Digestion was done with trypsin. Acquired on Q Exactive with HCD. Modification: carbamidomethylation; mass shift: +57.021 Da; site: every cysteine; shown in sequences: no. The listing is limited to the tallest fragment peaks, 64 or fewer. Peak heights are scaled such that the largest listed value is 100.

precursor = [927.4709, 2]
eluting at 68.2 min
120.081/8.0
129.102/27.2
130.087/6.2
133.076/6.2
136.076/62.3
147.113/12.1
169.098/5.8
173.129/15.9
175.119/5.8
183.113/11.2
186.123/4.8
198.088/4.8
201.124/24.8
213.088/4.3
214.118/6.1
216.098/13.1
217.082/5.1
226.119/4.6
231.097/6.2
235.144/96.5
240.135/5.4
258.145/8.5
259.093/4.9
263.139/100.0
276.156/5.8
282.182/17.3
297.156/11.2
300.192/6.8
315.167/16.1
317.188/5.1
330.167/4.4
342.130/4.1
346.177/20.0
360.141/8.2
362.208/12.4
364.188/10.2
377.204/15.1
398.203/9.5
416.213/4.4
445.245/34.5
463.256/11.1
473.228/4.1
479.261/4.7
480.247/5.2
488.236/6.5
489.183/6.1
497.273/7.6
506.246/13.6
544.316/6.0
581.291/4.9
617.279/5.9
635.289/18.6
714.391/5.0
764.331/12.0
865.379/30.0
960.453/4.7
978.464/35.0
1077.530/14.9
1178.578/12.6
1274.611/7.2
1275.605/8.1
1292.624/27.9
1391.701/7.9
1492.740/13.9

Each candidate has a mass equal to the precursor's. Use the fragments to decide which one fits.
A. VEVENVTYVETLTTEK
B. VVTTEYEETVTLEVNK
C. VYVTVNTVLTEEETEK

Answer C: VYVTVNTVLTEEETEK. Matched b and y ions stand at 3 for A, 2 for B and 16 for C.

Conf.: 0.99
Interpreted peaks:
263.139 b2
235.144 a2
136.076 immonium Y
978.464 y8
445.245 b4-H2O
865.379 y7
1292.624 y11
129.102 y1-H2O
201.124 VT internal
346.177 YVT-H2O internal
635.289 y5
282.182 VTV-H2O internal
315.167 TVN internal
173.129 VT-CO internal
377.204 y3
1077.530 y9
1492.740 y13
506.246 y4
216.098 NT internal
1178.578 y10
362.208 b3
147.113 y1
764.331 y6
183.113 VT-H2O internal
297.156 TVN-H2O internal
463.256 b4
364.188 YVT internal
258.145 y2-H2O
360.141 TEE internal
1275.605 y11-NH3
1391.701 y12
1274.611 y11-H2O
300.192 VTV internal
488.236 y4-H2O
130.087 y1-NH3
231.097 TE internal
214.118 VN internal
489.183 TEEE internal
544.316 b5-H2O
617.279 y5-H2O
276.156 y2
259.093 EE internal
198.088 NT-H2O internal
186.123 VN-CO internal
960.453 y8-H2O
416.213 TVNT internal
213.088 TE-H2O internal
342.130 TEE-H2O internal
473.228 LTEE internal